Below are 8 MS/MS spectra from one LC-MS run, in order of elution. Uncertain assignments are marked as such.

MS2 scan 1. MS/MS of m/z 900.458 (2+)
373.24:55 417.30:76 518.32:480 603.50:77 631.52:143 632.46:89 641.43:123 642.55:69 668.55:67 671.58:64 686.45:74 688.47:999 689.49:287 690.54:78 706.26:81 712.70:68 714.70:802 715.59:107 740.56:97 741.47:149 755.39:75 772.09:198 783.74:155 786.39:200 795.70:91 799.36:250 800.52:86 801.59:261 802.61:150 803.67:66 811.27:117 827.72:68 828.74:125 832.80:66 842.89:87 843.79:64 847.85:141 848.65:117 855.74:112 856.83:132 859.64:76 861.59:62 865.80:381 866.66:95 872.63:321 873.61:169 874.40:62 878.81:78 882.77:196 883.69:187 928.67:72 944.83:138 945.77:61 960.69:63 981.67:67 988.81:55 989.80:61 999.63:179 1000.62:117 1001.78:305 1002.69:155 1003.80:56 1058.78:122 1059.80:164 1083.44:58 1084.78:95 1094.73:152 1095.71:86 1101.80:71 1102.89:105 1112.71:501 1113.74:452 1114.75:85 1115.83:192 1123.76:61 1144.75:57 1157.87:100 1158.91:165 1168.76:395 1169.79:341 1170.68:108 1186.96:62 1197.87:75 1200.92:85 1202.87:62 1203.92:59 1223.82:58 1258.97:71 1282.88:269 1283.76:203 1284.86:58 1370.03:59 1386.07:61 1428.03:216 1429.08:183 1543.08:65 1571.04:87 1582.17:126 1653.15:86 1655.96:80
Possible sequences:
#1 SGIDPSQ[Deamidated]IEAIGITNQR [fairly high, 95%]
Theoretical neutral mass: 1798.9061 Da; Matched intensity: 49%; Protein match: Glycerol kinase (glpK, Q6MTY7); Residues: 69-85; Order taken from the database: S1-G2, P5-Q7, N15-R17
Fragment matches:
417.30 → y3+
518.32 → y4+
631.52 → y5+
688.47 → y6+
801.59 → y7+
872.63 → y8+
1001.78 → y9+
1428.03 → y13+
714.70 → y13++
1543.08 → y14+
772.09 → y14++
1655.96 → y15+
828.74 → y15++
373.24 → b4+
686.45 → b7+
799.36 → b8+
928.67 → b9+
999.63 → b10+
1112.71 → b11+
1282.88 → b13+
671.58 → y6-NH3+
668.55 → b7-H2O+
981.67 → b10-H2O+
1094.73 → b11-H2O+
689.49 → y6+ isotope
800.52 → b8+ isotope
802.61 → y7+ isotope
873.61 → y8+ isotope
1000.62 → b10+ isotope
1002.69 → y9+ isotope
1283.76 → b13+ isotope
1429.08 → y13+ isotope

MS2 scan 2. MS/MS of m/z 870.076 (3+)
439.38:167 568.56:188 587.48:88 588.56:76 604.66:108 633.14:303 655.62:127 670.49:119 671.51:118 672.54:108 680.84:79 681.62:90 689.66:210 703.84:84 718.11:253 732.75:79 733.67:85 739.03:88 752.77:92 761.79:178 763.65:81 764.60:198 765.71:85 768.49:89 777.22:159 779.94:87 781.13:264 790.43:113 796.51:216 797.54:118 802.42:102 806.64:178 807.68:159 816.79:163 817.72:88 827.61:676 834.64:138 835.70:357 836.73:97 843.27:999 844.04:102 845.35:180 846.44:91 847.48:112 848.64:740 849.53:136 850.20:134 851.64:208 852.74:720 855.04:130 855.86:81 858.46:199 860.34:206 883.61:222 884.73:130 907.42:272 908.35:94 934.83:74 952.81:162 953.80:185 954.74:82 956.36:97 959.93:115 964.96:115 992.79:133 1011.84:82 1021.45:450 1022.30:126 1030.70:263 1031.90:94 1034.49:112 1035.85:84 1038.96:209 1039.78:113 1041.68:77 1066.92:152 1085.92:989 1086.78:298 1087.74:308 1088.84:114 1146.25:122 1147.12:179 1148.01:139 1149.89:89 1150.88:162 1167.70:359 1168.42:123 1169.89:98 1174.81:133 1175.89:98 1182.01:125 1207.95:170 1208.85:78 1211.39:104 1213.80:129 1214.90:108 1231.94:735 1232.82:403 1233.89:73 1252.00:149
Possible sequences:
#1 NNH[Carbamidomethyl]EVLVESGAGLGSGFSDLEYEK [very low, 25%]
#2 [Carbamidomethyl]-NNHEVLVESGAGLGSGFSDLEYEK [very low, 25%]
#3 NNHE[Carbamidomethyl]VLVESGAGLGSGFSDLEYEK [very low, 10%]
#4 other [low, 40%]
The doubt is over which residue is modified.
Fragment matches for the first candidate:
439.38 → y3+
681.62 → y5+
796.51 → y6+
883.61 → y7+
1030.70 → y8+
1087.74 → y9+
1174.81 → y10+
764.60 → b6+
604.66 → b11++
633.14 → b12++
689.66 → b13++
718.11 → b14++
761.79 → b15++
907.42 → b18++
1021.45 → b20++
1085.92 → b21++
1231.94 → b23++
797.54 → y6+ isotope
884.73 → y7+ isotope
1088.84 → y9+ isotope
1175.89 → y10+ isotope

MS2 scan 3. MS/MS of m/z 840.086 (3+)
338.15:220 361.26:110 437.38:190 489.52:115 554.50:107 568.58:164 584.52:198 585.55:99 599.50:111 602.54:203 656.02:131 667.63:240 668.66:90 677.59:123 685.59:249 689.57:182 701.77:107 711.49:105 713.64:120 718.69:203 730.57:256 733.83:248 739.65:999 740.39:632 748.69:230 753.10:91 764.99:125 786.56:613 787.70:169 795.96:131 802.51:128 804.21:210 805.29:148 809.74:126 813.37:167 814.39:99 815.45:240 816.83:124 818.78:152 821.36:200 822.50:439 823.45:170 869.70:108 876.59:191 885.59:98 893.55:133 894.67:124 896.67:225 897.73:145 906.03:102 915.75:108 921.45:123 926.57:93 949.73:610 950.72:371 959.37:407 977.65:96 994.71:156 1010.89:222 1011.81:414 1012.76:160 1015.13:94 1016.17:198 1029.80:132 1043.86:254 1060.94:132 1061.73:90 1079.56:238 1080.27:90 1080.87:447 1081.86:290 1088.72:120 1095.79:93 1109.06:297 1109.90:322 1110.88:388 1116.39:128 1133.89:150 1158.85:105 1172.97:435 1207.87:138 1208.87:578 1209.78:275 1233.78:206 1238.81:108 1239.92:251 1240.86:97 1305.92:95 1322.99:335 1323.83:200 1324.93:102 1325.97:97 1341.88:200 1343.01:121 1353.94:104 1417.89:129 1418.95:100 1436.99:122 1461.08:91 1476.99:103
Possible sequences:
#1 TQIFSTATDN[Deamidated]QPAVDINVLQGER [low, 55%]
#2 TQIFSTATDNQ[Deamidated]PAVDINVLQGER [very low, 25%]
#3 other [very low, 20%]
The doubt is over which residue is modified.
Fragment matches for the first candidate:
361.26 → y3+
489.52 → y4+
602.54 → y5+
701.77 → y6+
1043.86 → y9+
656.02 → y12++
921.45 → y17++
1088.72 → y20++
1080.87 → b10+
1208.87 → b11+
1305.92 → b12+
959.37 → b18++
1172.97 → b22++
1081.86 → b10+ isotope
1209.78 → b11+ isotope

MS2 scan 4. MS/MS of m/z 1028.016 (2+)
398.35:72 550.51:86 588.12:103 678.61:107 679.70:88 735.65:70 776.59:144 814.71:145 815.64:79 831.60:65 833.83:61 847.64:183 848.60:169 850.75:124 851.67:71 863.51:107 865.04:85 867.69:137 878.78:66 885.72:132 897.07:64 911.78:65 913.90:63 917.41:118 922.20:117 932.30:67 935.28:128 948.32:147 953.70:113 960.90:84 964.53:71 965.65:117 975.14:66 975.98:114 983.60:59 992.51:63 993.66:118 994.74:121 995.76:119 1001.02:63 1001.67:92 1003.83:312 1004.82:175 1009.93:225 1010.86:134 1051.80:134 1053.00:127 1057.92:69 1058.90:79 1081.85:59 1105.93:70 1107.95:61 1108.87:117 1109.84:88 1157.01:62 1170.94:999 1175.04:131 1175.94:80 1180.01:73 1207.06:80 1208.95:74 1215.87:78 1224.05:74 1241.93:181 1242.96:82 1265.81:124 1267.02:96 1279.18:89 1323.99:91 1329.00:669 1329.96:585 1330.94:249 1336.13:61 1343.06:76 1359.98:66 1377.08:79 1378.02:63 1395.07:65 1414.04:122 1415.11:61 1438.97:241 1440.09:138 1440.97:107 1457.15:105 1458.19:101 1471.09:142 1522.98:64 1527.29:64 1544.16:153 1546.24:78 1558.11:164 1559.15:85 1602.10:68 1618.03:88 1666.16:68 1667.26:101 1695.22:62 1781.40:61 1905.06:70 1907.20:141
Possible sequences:
#1 AAFVNIDDQDSSIQLYVR selected as M+1 [medium, 65%]
#2 other [very low, 35%]
Fragment matches:
550.51 → y4+
678.61 → y5+
965.65 → y8+
776.59 → y13++

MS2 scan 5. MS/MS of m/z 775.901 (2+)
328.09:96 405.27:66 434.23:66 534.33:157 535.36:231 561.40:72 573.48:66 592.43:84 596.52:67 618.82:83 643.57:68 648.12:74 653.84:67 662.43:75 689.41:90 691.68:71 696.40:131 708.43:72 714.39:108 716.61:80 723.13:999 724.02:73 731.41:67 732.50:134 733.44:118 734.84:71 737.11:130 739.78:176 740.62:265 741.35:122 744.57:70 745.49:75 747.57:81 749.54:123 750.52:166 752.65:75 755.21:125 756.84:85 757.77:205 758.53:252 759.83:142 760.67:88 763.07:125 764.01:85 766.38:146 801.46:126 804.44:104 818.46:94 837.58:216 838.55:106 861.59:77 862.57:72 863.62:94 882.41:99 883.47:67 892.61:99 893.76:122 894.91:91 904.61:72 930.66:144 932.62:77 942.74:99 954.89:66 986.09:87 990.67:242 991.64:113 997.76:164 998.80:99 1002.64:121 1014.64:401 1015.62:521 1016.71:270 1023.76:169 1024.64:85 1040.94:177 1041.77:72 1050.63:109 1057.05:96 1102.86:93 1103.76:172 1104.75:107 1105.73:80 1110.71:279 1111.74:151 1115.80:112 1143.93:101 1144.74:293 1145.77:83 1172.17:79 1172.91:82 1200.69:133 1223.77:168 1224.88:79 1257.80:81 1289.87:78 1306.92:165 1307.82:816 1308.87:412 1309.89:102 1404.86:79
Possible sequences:
#1 [Carbamidomethyl]-GNVLSWSSAGAIGFK [medium, 65%]
#2 other [very low, 35%]
Fragment matches:
535.36 → y5+
592.43 → y6+
750.52 → y8+
837.58 → y9+
1023.76 → y10+
1110.71 → y11+
1223.77 → y12+
714.39 → b6+
801.46 → b7+
1200.69 → b12+
1257.80 → b13+
1404.86 → b14+
732.50 → y8-H2O+
696.40 → b6-H2O+
838.55 → y9+ isotope
1024.64 → y10+ isotope
1111.74 → y11+ isotope
1224.88 → y12+ isotope

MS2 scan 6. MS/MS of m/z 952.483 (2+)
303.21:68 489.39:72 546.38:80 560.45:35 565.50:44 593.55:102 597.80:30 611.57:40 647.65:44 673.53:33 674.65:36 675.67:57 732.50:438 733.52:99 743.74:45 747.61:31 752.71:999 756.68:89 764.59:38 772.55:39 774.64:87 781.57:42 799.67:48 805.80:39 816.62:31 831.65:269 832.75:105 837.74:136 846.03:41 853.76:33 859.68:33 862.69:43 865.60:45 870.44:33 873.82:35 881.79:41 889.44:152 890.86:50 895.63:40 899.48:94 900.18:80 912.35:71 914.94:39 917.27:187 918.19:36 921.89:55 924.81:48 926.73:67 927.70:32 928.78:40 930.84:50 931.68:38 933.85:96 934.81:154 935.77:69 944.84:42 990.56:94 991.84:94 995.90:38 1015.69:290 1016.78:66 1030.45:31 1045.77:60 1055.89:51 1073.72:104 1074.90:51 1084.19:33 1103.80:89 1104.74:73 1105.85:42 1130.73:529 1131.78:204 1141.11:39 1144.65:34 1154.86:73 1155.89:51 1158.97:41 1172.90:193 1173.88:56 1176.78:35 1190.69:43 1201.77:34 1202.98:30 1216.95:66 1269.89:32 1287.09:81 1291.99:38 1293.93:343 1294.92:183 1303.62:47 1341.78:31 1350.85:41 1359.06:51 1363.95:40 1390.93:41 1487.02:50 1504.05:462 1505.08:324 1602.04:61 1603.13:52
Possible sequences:
#1 ETGLPIYN[Deamidated]AIVWQDQR [high, 99%]
Theoretical neutral mass: 1902.9476 Da; Matched intensity: 62%; Protein match: Glycerol kinase (glpK, Q6MTY7); Residues: 94-109; Order taken from the database: E1-T2, G3-L4, P5-I6, Q13-D14, Q15-R16
Fragment matches:
303.21 → y2+
546.38 → y4+
732.50 → y5+
831.65 → y6+
944.84 → y7+
1015.69 → y8+
1130.73 → y9+
1293.93 → y10+
1504.05 → y12+
752.71 → y12++
837.74 → y14++
611.57 → b6+
774.64 → b7+
889.44 → b8+
1073.72 → b10+
1172.90 → b11+
1602.04 → b14+
926.73 → y7-H2O+
593.55 → b6-H2O+
756.68 → b7-H2O+
1154.86 → b11-H2O+
1341.78 → b12-NH3+
733.52 → y5+ isotope
832.75 → y6+ isotope
1016.78 → y8+ isotope
1074.90 → b10+ isotope
1131.78 → y9+ isotope
1173.88 → b11+ isotope
1294.92 → y10+ isotope
1505.08 → y12+ isotope
1603.13 → b14+ isotope

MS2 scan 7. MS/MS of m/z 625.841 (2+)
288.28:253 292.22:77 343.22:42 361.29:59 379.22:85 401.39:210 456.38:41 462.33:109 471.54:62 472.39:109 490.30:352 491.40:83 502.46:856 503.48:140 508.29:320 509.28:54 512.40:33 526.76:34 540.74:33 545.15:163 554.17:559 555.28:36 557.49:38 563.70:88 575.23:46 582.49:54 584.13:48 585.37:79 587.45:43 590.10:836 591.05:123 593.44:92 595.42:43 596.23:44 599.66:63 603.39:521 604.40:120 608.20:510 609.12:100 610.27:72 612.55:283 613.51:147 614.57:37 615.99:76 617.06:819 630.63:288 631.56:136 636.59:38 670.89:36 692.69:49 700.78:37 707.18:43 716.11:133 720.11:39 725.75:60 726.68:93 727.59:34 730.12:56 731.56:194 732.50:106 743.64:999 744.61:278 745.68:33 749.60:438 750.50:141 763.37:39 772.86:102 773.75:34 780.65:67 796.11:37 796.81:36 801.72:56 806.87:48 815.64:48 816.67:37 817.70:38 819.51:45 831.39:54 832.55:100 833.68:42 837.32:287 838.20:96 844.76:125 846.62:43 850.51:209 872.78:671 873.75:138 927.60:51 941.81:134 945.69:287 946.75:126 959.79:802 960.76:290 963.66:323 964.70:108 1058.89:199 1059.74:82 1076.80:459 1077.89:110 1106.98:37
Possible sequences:
#1 SGFSELQTLLR [high, 99%]
Theoretical neutral mass: 1249.6667 Da; Matched intensity: 68%; Protein match: Helix-turn-helix domain, rpiR family protein (TS59_0043, A0AAE2EIS9); Residues: 65-75; Specificity: one end was not made by the enzyme; Order taken from the database: S1-G2
Fragment matches:
288.28 → y2+
401.39 → y3+
502.46 → y4+
630.63 → y5+
743.64 → y6+
872.78 → y7+
959.79 → y8+
554.17 → y9++
292.22 → b3+
379.22 → b4+
508.29 → b5+
749.60 → b7+
850.51 → b8+
963.66 → b9+
1076.80 → b10+
612.55 → y5-H2O+
726.68 → y6-NH3+
361.29 → b4-H2O+
490.30 → b5-H2O+
603.39 → b6-H2O+
731.56 → b7-H2O+
832.55 → b8-H2O+
945.69 → b9-H2O+
617.06 → parent-H2O++
491.40 → b5-H2O+ isotope
503.48 → y4+ isotope
509.28 → b5+ isotope
604.40 → b6-H2O+ isotope
613.51 → y5-H2O+ isotope
631.56 → y5+ isotope
727.59 → y6-NH3+ isotope
744.61 → y6+ isotope
750.50 → b7+ isotope
833.68 → b8-H2O+ isotope
873.75 → y7+ isotope
946.75 → b9-H2O+ isotope
960.76 → y8+ isotope
964.70 → b9+ isotope
1077.89 → b10+ isotope

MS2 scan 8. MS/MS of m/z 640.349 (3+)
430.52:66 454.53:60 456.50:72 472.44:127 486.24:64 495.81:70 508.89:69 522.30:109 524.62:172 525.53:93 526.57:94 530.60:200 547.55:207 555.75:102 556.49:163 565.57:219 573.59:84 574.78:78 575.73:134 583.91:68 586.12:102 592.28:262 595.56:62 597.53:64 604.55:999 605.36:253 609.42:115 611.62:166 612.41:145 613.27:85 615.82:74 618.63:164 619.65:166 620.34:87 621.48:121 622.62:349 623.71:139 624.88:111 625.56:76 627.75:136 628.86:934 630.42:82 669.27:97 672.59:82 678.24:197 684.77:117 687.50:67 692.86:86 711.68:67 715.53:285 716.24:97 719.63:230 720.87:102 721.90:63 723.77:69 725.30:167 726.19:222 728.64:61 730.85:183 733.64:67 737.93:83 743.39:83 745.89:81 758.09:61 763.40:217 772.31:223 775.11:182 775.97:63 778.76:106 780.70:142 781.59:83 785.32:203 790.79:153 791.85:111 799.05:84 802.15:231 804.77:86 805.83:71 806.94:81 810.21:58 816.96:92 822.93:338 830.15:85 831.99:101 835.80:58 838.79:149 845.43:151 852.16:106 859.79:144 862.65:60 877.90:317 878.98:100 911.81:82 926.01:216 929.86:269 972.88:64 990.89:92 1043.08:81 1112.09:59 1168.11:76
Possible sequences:
#1 SGLTIEQSLISATATIGEK [high, 99%]
Theoretical neutral mass: 1918.0259 Da; Matched intensity: 17%; Protein match: Elongation factor Ts (tsf, P61335); Residues: 117-135; Specificity: one end was not made by the enzyme; Order taken from the database: S1-I5, E6-L9, T15-G17, E18-K19
Fragment matches:
547.55 → y5+
618.63 → y6+
719.63 → y7+
790.79 → y8+
877.90 → y9+
990.89 → y10+
472.44 → b5+
929.86 → b9+
565.57 → b11++
822.93 → b17++
454.53 → b5-H2O+
711.68 → b7-H2O+
456.50 → b9-H2O++
728.64 → b15-H2O++
878.98 → y9+ isotope

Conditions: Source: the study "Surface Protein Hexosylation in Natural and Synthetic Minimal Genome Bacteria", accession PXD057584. Species listed for the study: Mycoplasmoides genitalium G37 and Mycoplasma mycoides subsp. capri str. GM12. The peptides result from digestion with trypsin. The instrument was LTQ Orbitrap Velos Pro. Fragment tolerance: 0.5 m/z.